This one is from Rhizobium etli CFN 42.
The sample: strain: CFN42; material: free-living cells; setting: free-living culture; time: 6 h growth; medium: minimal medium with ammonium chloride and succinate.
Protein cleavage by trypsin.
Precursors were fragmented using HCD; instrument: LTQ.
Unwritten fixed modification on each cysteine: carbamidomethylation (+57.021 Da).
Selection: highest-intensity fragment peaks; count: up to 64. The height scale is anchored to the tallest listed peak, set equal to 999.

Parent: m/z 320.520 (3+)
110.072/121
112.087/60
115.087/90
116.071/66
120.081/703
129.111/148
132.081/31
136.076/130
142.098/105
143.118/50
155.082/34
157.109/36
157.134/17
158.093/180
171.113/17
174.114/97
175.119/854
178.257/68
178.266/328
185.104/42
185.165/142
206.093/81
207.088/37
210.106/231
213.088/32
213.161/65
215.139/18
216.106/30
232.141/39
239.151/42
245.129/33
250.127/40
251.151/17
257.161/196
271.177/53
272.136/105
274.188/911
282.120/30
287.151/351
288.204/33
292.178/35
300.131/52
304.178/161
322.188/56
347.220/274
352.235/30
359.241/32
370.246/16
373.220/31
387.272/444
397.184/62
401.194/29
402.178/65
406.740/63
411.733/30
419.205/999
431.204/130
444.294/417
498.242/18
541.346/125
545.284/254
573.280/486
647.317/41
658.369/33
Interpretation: FRDPGLVR
Estimated confidence: 0.99
Modified residues: none
Elemental formula: C43H70N14O11
Matched intensity: 74%
Bond coverage: 7 of 7
Source protein: DNA mismatch repair protein MutL (mutL, Q2KBX7)
Position in protein: 306-313
Fragment ions: 112.09 = imm. R-NH3 | 120.08 = imm. F | 143.12 = int GL-CO | 155.08 = int PG | 157.11 = y1-H2O | 158.09 = y1-NH3 | 171.11 = int GL | 175.12 = y1 | 185.17 = int LV-CO | 210.11 = b3++ | 213.09 = int DP | 213.16 = int LV | 257.16 = y2-NH3 | 271.18 = y5++ | 272.14 = int RD | 274.19 = y2 | 287.15 = b2-NH3 | 304.18 = b2 | 370.25 = y3-NH3 | 387.27 = y3 | 401.19 = b3-H2O | 402.18 = b3-NH3 | 406.74 = y7++ | 419.21 = b3 | 444.29 = y4 | 498.24 = b4-H2O | 541.35 = y5 | 545.28 = a5 | 573.28 = b5